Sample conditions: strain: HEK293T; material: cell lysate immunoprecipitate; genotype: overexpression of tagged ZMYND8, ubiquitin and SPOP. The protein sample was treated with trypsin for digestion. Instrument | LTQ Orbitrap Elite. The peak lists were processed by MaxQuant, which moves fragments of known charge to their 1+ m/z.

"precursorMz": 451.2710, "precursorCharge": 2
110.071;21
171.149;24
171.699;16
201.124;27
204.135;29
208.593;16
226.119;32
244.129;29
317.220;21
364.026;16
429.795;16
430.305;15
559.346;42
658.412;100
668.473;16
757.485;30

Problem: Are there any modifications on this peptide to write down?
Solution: No modifications to list.

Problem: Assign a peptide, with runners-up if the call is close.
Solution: {"GSVVELLGK": 0.99}

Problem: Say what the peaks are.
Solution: y2 = 204.14 | y3 = 317.22 | y4 = 430.31 | y5 = 559.35 | y6 = 658.41 | y7 = 757.49 | b3 = 244.13 | b3-H2O = 226.12

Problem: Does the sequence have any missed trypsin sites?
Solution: None were missed.